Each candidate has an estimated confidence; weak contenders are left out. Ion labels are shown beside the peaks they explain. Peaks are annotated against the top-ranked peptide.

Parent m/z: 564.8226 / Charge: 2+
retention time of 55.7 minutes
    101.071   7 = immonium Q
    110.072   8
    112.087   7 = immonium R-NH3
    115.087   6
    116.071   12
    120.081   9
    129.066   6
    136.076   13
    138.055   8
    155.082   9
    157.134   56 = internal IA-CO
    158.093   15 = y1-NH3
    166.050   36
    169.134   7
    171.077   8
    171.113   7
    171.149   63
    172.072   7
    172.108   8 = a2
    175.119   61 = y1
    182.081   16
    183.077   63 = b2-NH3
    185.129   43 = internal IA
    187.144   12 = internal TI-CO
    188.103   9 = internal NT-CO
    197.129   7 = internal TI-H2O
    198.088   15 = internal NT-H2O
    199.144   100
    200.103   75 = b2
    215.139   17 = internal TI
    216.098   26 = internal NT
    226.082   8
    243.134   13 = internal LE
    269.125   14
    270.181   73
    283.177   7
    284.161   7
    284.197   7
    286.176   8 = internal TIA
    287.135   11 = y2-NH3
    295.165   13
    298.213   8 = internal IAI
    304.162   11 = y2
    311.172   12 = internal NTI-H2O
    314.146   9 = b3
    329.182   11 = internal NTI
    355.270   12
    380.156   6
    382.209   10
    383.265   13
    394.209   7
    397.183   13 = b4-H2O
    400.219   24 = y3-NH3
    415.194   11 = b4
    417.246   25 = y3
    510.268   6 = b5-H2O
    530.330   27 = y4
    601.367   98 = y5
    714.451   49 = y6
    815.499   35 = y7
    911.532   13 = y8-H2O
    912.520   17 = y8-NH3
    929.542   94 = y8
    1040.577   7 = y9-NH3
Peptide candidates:
* AQNTIAILER 99%
Formula: C48H85N15O16 | Theoretical neutral mass: 1127.6299 Da | Matched intensity: 65% | Bonds covered: 8 of 9 | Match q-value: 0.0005 | Neutral mass: 1127.631 Da

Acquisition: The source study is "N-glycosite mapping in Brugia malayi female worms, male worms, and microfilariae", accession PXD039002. Biological source: Brugia malayi. Sample conditions: material: microfilariae; time: microfilariae; treatment: PNGase F deglycosylation in 18O water; extract: total tryptic peptides (no enrichment). The sample was digested using trypsin. Spectra from Q Exactive, fragmentation method HCD.